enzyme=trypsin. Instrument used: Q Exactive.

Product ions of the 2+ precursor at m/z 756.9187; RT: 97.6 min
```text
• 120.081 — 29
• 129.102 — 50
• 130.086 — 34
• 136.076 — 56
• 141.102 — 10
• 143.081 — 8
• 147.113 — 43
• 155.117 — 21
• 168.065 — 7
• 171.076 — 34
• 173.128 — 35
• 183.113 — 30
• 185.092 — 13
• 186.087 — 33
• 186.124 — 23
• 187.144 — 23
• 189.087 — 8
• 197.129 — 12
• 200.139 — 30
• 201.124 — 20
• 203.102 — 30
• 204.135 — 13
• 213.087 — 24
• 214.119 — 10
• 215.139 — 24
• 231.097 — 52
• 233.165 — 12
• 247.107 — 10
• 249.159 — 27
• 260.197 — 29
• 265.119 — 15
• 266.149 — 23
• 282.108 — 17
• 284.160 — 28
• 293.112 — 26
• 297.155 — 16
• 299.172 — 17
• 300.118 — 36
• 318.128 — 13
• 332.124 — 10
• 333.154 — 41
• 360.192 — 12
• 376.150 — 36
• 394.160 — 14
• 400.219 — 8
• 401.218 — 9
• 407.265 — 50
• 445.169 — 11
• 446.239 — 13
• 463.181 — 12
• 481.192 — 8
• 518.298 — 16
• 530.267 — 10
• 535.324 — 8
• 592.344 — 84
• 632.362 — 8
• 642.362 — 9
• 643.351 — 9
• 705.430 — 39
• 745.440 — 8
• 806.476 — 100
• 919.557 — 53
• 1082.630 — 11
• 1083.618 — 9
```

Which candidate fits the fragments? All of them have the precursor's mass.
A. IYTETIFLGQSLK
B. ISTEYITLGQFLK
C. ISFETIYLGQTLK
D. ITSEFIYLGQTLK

Option B. Count of matched b and y ions: 2 for A, 10 for B, 3 for C and 4 for D.

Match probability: 0.99
Annotated peaks: {"120.081": "immonium F", "129.102": "y1-H2O+", "130.086": "y1-NH3+", "136.076": "immonium Y", "147.113": "y1+", "171.076": "ST-H2O internal", "173.128": "a2+", "183.113": "b2-H2O+", "186.087": "GQ internal", "187.144": "IT-CO internal", "189.087": "ST internal", "197.129": "IT-H2O internal", "201.124": "b2+", "203.102": "TE-CO internal", "213.087": "TE-H2O internal", "215.139": "IT internal", "231.097": "TE internal", "260.197": "y2+", "265.119": "EY-CO internal", "284.160": "b3-H2O+", "293.112": "EY internal", "299.172": "LGQ internal", "300.118": "STE-H2O internal", "318.128": "STE internal", "333.154": "GQF internal", "376.150": "TEY-H2O internal", "394.160": "TEY internal", "400.219": "TLGQ internal", "407.265": "y3+", "446.239": "LGQF internal", "481.192": "STEY internal", "518.298": "y4-NH3+", "535.324": "y4+", "592.344": "y5+", "705.430": "y6+", "806.476": "y7+", "919.557": "y8+", "1082.630": "y9+"}